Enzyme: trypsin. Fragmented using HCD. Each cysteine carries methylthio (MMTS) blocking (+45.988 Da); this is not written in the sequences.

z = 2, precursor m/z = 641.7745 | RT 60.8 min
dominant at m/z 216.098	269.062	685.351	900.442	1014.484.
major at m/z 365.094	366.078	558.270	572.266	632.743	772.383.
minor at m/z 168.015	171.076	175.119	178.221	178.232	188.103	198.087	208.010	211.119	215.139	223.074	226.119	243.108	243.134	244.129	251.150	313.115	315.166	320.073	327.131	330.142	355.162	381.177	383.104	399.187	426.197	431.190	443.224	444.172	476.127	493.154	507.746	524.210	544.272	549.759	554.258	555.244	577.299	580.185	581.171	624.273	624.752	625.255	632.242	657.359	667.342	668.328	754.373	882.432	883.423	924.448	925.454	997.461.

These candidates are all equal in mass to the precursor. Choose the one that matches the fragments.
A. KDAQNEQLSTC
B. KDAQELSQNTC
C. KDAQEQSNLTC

Answer: B
Count the b and y ions that match: 8 for A, 13 for B and 9 for C.

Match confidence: 99%
Peak assignments: 168.02 y1, 188.10 SQ-28 internal, 198.09 SQ-18 internal, 215.14 EL-28 internal, 216.10 SQ internal, 226.12 b2-18, 243.11 QN internal, 243.13 EL internal, 244.13 b2, 269.06 y2, 315.17 b3, 330.14 SQN internal, 365.09 y3-18, 366.08 y3-17, 383.10 y3, 426.20 b4-17, 431.19 SQNT internal, 443.22 b4, 444.17 DAQE internal, 493.15 y4-18, 507.75 b9(2+), 544.27 a5, 549.76 b10-17(2+), 554.26 b5-18, 555.24 b5-17, 558.27 b10(2+), 572.27 b5, 580.19 y5-18, 581.17 y5-17, 657.36 a6, 667.34 b6-18, 668.33 b6-17, 685.35 b6, 754.37 b7-18, 772.38 b7, 882.43 b8-18, 883.42 b8-17, 900.44 b8, 997.46 b9-17, 1014.48 b9